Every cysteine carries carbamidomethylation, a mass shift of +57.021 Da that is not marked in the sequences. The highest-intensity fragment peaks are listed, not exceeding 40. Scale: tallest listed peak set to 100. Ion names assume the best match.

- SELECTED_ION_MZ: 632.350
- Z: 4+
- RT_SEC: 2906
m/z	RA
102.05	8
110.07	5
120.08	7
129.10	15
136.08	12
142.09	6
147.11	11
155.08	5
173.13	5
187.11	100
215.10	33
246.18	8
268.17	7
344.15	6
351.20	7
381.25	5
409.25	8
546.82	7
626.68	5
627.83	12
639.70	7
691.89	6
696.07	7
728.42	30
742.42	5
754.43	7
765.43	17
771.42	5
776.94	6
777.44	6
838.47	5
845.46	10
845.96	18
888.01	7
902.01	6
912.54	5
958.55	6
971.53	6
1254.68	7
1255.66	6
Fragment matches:
m/z 147.11: y1
m/z 246.18: y2
m/z 409.25: y3
m/z 742.42: y6
m/z 971.53: y8
m/z 1254.68: y10
m/z 627.83: y10++
m/z 691.89: y11++
m/z 776.94: y13++
m/z 845.46: y14++
m/z 902.01: y15++
m/z 958.55: y16++
m/z 696.07: y18+++
m/z 728.42: y19+++
m/z 771.42: y20+++
m/z 215.10: b2
m/z 344.15: b3
m/z 129.10: y1-H2O
m/z 187.11: a2
m/z 155.08: internal-PG
m/z 268.17: internal-PGI
m/z 102.05: immonium E
m/z 110.07: immonium H
m/z 136.08: immonium Y
m/z 777.44: y13++ iso1
m/z 845.96: y14++ iso1
Proposed peptide: DVEPGILLHGLKPWTQYAVYVK
Confidence: very strong
Alternative assignments: none found
PTMs: none; Chemical formula: C121H184N28O31; Calculated mass: 2525.3682 Da; Share of listed intensity explained: 79%; Cleavages seen: 14 of 21; Source protein: Insulin-like growth factor 1 receptor (IGF1R, P08069); Location: 561-582; Measured neutral mass: 2525.371 Da; Stretches of unproven order: D1-V2, G5-I6, G10-L11, P13-W14, T15-Q16, Y17-V19

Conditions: Derived from Homo sapiens. Proteolytic enzyme: trypsin. Fragmentation mode: HCD.